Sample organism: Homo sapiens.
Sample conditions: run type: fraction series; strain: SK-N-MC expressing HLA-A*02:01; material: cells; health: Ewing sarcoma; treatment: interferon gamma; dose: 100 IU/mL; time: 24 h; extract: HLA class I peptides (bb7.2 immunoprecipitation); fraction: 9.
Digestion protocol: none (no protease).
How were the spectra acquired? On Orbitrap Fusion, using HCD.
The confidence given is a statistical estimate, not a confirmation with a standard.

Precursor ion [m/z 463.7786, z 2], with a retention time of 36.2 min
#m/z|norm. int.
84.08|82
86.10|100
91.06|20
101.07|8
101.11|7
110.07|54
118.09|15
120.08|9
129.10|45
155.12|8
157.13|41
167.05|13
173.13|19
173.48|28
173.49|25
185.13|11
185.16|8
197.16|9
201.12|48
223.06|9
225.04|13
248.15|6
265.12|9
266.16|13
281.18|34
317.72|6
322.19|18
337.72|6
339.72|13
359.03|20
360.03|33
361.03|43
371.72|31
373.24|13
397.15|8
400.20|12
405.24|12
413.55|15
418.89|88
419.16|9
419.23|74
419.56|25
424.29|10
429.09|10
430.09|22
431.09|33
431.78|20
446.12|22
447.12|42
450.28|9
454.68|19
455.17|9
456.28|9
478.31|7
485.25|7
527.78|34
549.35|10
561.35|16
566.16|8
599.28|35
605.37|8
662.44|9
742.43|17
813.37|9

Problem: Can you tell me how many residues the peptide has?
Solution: Residue count: 8.

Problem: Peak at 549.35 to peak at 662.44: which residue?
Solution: Observed difference: 113.09. Matching residue: leucine or isoleucine (L/I). Residue mass: 113.08.

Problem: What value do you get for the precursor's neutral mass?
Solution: Taking the proton mass 1.00728 off the m/z and then multiplying by 2 gives 925.543 Da.

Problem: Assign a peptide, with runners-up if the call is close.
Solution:
1) ALHKVIM(+15.99)V 99%

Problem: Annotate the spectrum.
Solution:
86.10,L/I immonium
84.08,K-NH3 immonium
110.07,H immonium
201.12,y2-CH4SO
157.13,a2
371.72,y6²⁺
431.78,precursor-CH4SO²⁺
322.19,b3
742.43,y6
118.09,y1
339.72,y6-CH4SO²⁺
405.24,b7²⁺
185.13,b2
549.35,b5
265.12,y2
450.28,b4
662.44,b6
605.37,y5
478.31,internal LHKV
101.11,K immonium

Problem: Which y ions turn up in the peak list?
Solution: y1, y2, y5 and y6.